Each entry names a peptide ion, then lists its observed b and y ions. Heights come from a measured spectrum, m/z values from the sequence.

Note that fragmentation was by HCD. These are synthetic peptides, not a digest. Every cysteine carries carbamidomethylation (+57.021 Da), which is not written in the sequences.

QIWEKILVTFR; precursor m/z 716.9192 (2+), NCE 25
175.119 70 y(1)
242.150 320 b(2)
322.187 60 y(2)
423.235 250 y(3)
428.229 130 b(3)
438.787 90 y(7)²⁺
503.308 40 y(8)²⁺
522.303 280 y(4)
557.272 160 b(4)
596.348 999 y(9)²⁺
635.388 460 y(5)
652.890 130 y(10)²⁺
685.367 270 b(5)
748.472 519 y(6)
798.451 140 b(6)
876.567 330 y(7)
911.535 100 b(7)
1005.609 310 y(8)
1010.603 60 b(8)
1191.688 749 y(9)

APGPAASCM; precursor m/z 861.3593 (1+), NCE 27
169.097 100 b(2)
226.119 90 b(3)
310.089 130 y(2)
323.171 340 b(4)
394.208 719 b(5)
397.121 160 y(3)
465.246 799 b(6)
468.158 100 y(4)
552.278 270 b(7)
636.248 619 y(6)
693.269 859 y(7)
712.308 250 b(8)
790.322 999 y(8)

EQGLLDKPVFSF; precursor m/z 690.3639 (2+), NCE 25
166.086 639 y(1)
253.118 879 y(2)
258.108 260 b(2)
315.130 190 b(3)
400.187 200 y(3)
428.214 130 b(4)
541.298 130 b(5)
596.308 160 y(5)
607.824 60 b(11)²⁺
724.403 150 y(6)
839.430 569 y(7)
952.514 999 y(8)
980.541 280 b(9)
1065.598 110 y(9)
1122.619 529 y(10)
1127.609 220 b(10)

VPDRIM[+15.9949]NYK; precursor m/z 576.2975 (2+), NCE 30
147.113 260 y(1)
197.128 50 b(2)
310.176 170 y(2)
312.155 10 b(3)
364.692 30 b(6)²⁺
420.723 140 y(6)²⁺
421.713 110 b(7)²⁺
424.219 60 y(3)
468.257 60 b(4)
478.237 20 y(7)²⁺
503.245 50 b(8)²⁺
526.763 999 y(8)²⁺
571.254 20 y(4)
581.341 20 b(5)
728.376 90 b(6)
840.440 20 y(6)
842.419 230 b(7)
955.467 70 y(7)
1005.482 180 b(8)
1052.519 180 y(8)

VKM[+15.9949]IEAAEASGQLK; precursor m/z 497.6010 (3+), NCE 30
147.113 320 y(1)
228.171 70 b(2)
260.197 140 y(2)
266.658 100 y(5)²⁺
302.177 50 y(6)²⁺
309.170 30 b(5)²⁺
344.689 100 b(6)²⁺
375.206 40 b(3)
380.207 40 b(7)²⁺
388.255 40 y(3)
444.728 60 b(8)²⁺
445.277 330 y(4)
480.247 30 b(9)²⁺
488.290 60 b(4)
532.309 889 y(5)
603.346 999 y(6)
617.333 140 b(5)
672.845 30 b(13)²⁺
688.370 300 b(6)
696.364 40 y(13)²⁺
732.389 490 y(7)
759.407 250 b(7)
803.426 100 y(8)
874.463 50 y(9)
888.450 130 b(8)

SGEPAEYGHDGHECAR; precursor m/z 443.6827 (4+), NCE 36
145.061 549 b(2)
175.119 250 y(1)
246.156 130 y(2)
274.103 130 b(3)
327.803 60 y(8)³⁺
336.648 130 y(5)²⁺
365.158 120 y(6)²⁺
371.156 20 b(4)
406.187 410 y(3)
422.672 150 y(7)²⁺
442.193 20 b(5)
456.181 20 b(13)³⁺
491.201 589 y(8)²⁺
500.209 60 y(13)³⁺
519.712 679 y(9)²⁺
535.229 559 y(4)
601.244 619 y(10)²⁺
665.765 180 y(11)²⁺
672.288 250 y(5)
683.768 50 b(13)²⁺
701.284 450 y(12)²⁺
729.310 999 y(6)
749.810 30 y(13)²⁺
844.337 879 y(7)
981.396 120 y(8)
1038.417 230 y(9)
1201.480 60 y(10)

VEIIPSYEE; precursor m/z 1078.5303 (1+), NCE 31
229.118 599 b(2)
277.103 70 y(2)
342.202 539 b(3)
440.166 130 y(3)
455.286 40 b(4)
527.198 40 y(4)
624.251 999 y(5)
737.335 90 y(6)

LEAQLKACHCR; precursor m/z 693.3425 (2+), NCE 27
175.119 80 y(1)
243.134 220 b(2)
314.171 80 b(3)
335.150 90 y(2)
416.189 30 y(6)²⁺
442.230 210 b(4)
472.209 90 y(3)
472.731 80 y(7)²⁺
536.761 130 y(8)²⁺
555.314 120 b(5)
572.279 999 y(9)²⁺
632.239 190 y(4)
636.800 210 y(10)²⁺
683.409 40 b(6)
703.276 559 y(5)
754.446 80 b(7)
831.371 490 y(6)
914.476 40 b(8)
944.455 300 y(7)
1051.535 70 b(9)
1072.514 50 y(8)
1143.551 120 y(9)
1211.566 30 b(10)

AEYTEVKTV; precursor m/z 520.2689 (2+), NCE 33
118.086 92 y(1)
201.087 999 b(2)
219.134 197 y(2)
338.697 39 y(6)²⁺
347.229 592 y(3)
364.150 92 b(3)
420.229 39 y(7)²⁺
446.297 289 y(4)
575.340 263 y(5)
594.241 26 b(5)
676.388 486 y(6)
693.309 26 b(6)
839.451 421 y(7)
922.452 39 b(8)
968.494 26 y(8)

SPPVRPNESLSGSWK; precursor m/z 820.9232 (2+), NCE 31
147.113 609 y(1)
185.092 350 b(2)
282.145 80 b(3)
333.192 749 y(2)
420.224 280 y(3)
477.246 420 y(4)
482.746 130 b(9)²⁺
537.314 270 b(5)
539.288 100 b(10)²⁺
564.278 440 y(5)
582.804 110 b(11)²⁺
654.831 110 b(13)²⁺
728.881 230 y(13)²⁺
764.394 140 y(7)
777.407 410 y(14)²⁺
877.453 190 b(8)
964.485 230 b(9)
1077.569 380 b(10)
1104.532 330 y(10)
1164.601 320 b(11)
1221.622 380 b(12)
1260.633 70 y(11)
1308.654 999 b(13)
1456.754 490 y(13)
1494.734 350 b(14)

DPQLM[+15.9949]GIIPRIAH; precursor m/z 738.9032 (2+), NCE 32
156.077 659 y(1)
213.087 90 b(2)
227.114 110 y(2)
340.198 30 y(3)
341.146 509 b(3)
438.774 20 y(8)²⁺
454.230 340 b(4)
496.299 40 y(4)
512.292 50 y(9)²⁺
568.834 80 y(10)²⁺
593.352 999 y(5)
601.265 180 b(5)
625.850 10 b(11)²⁺
632.863 20 y(11)²⁺
658.286 110 b(6)
661.368 30 b(12)²⁺
681.390 440 y(12)²⁺
706.436 490 y(6)
771.371 160 b(7)
819.520 120 y(7)
876.541 779 y(8)
884.455 90 b(8)
1023.577 480 y(9)
1136.661 260 y(10)
1264.719 30 y(11)
1321.730 50 b(12)

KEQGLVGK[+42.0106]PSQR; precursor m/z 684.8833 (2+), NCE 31
175.119 70 y(1)
258.145 150 b(2)
386.203 150 b(3)
487.262 639 y(4)
556.309 260 b(5)
655.377 230 b(6)
657.368 70 y(5)
714.389 999 y(6)
813.458 809 y(7)
882.504 140 b(8)
926.542 190 y(8)
983.563 539 y(9)
1111.622 519 y(10)
1240.664 380 y(11)